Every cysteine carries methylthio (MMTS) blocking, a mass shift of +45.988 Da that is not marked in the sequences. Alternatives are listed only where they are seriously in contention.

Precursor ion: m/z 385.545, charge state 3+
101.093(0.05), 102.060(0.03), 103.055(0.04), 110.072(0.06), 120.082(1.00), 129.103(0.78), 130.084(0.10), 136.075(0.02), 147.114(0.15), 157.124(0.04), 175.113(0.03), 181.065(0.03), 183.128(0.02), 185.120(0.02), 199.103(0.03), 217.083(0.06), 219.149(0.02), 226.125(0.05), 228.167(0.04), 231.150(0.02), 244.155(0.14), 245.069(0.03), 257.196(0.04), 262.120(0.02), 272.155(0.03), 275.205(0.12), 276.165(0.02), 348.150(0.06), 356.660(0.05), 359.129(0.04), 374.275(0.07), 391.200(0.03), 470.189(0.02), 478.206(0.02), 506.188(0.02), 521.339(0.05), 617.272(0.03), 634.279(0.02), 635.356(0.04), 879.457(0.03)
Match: FKDENFVKK
Confidence: 99%
Modified residues: none
Formula: C54H83N13O15
Bond coverage: 6 of 8
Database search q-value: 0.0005
Residues the ladder does not order: F1-K2, E4-N5
Annotated peaks:
147.114 → y1+
275.205 → y2+
374.275 → y3+
521.339 → y4+
879.457 → y7+
391.200 → b3+
634.279 → b5+
129.103 → y1-H2O+
130.084 → y1-NH3+
257.196 → y2-H2O+
262.120 → int(NF)
506.188 → int(DENF)
120.082 → immonium F

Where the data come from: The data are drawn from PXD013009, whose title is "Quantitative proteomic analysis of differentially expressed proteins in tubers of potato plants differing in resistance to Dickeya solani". The specimen is from Solanum tuberosum. Experimental condition: material: tuber tissue. Enzymatic digestion was performed using trypsin. The instrument in this experiment was Q Exactive.